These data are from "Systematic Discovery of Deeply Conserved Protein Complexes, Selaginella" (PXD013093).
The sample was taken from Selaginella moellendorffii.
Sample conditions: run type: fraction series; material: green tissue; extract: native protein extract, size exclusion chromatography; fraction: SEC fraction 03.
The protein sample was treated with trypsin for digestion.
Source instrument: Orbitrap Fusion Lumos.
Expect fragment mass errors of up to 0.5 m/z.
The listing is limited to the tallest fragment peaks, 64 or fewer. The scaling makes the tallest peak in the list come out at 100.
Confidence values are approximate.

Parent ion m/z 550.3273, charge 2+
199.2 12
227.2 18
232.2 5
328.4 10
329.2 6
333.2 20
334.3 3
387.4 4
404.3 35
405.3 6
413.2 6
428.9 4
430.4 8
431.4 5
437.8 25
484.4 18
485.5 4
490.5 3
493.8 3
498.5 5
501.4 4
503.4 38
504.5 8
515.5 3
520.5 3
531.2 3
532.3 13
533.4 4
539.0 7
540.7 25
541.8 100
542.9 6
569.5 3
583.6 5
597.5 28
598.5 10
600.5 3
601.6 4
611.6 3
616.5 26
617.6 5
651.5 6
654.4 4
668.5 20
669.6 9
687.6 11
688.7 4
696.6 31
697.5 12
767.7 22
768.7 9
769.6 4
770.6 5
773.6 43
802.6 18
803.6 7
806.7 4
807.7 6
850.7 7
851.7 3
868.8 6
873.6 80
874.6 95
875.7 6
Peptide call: ILADALVATGR
ID confidence: 99%
Mods: none | Mass error: +0.3 ppm | Intensity explained: 50% | Cleavages seen: 8 of 10 | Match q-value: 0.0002 | Precursor neutral mass: 1098.640 Da
Interpreted peaks: a2 (199.2); b2 (227.2); y2 (232.2); y3 (333.2); y4-NH3 (387.4); y4 (404.3); y4 13C (405.3); b5 (484.4); b5 13C (485.5); y5 (503.4); y5 13C (504.5); a6 (569.5); b6 (597.5); y6 (616.5); y6 13C (617.6); a7 (668.5); y7 (687.6); y7 13C (688.7); b7 (696.6); b7 13C (697.5); b8 (767.7); b8 13C (768.7); y8 (802.6); y8 13C (803.6); b9-H2O (850.7); b9-H2O 13C (851.7); b9 (868.8); y9 (873.6)